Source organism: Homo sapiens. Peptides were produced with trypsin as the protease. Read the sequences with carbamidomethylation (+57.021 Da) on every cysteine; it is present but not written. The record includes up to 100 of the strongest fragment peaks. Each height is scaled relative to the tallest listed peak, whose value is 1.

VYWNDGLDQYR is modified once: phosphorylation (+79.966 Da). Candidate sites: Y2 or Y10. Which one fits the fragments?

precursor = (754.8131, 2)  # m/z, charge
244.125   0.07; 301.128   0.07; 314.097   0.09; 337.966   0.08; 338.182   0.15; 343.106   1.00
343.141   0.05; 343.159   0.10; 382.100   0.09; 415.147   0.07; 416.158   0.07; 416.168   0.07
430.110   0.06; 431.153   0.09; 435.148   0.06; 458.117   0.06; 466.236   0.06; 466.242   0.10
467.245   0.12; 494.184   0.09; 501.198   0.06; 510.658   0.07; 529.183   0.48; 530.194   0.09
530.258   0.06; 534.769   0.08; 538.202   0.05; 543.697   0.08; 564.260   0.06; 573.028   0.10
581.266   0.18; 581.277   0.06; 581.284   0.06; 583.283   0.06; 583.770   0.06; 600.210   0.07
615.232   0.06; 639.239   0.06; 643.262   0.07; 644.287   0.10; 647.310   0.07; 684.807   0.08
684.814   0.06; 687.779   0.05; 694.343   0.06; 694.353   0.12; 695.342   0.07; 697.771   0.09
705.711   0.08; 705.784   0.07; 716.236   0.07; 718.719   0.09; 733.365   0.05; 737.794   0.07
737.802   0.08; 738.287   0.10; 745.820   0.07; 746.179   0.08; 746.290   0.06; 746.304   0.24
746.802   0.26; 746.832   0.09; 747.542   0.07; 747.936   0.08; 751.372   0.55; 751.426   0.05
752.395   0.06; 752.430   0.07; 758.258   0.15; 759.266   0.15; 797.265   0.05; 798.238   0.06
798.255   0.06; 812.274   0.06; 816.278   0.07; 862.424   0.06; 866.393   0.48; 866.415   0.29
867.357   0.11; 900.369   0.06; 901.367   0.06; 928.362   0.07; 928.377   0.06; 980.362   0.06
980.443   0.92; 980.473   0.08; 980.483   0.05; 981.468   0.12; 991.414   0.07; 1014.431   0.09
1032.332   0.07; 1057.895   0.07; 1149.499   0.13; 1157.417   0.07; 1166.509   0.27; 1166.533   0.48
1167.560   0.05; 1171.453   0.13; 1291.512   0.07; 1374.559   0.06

Placement on Y2 fits b2 at 343.106, y6 at 751.372 and y8 at 980.443; placement on Y10 does not. The site is Y2, that is, VY(+79.97)WNDGLDQYR.

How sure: firm, 98%
Peak identities:
338.18 y2
466.24 y3
581.27 y4
694.35 y5
751.37 y6
866.39 y7
980.44 y8
1166.53 y9
583.77 y9++
343.11 b2
529.18 b3
758.26 b5
928.36 b7
1171.45 b9
733.37 y6-H2O
1149.50 y9-NH3
797.27 b6-H2O
798.26 b6-NH3
501.20 a3
900.37 a7
745.82 parent-H2O++
746.30 parent-NH3++
301.13 int. WN
416.16 int. WND
746.80 parent-NH3++ M+1
901.37 a7 M+1